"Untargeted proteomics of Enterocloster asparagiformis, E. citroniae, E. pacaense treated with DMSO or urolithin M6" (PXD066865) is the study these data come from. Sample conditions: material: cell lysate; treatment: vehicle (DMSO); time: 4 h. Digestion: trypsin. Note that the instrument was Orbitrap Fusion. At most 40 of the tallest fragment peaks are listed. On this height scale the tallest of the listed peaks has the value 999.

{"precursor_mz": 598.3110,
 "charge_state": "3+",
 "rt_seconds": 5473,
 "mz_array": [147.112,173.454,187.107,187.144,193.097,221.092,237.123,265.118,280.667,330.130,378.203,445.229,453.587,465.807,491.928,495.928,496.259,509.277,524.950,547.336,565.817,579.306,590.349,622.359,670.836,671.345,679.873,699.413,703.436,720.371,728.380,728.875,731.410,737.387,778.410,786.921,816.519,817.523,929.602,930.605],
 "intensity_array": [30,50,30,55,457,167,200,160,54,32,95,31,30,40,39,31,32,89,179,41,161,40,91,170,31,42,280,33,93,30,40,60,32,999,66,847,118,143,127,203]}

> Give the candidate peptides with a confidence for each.
GYVDDIIKAEETRQR
Match confidence: 99%

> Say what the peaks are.
a2 = 193.097, b2 = 221.092, y4^2 = 280.667, internal-VDD = 330.130, y7^2 = 445.229, y12^3 = 491.928, y8^2 = 509.277, y13^3 = 524.950, y9^2 = 565.817, y14^3 = 579.306, y10^2 = 622.359, y11^2 = 679.873, y12-H2O^2 = 728.380, y12-NH3^2 = 728.875, y12^2 = 737.387, y13-NH3^2 = 778.410, y13^2 = 786.921
Looks chimeric with: TYLLLSLKDK [z=2] - y1 = 147.112, b2 = 265.118, b3 = 378.203, y5 = 590.349, y6 = 703.436, y7 = 816.519, y8 = 929.602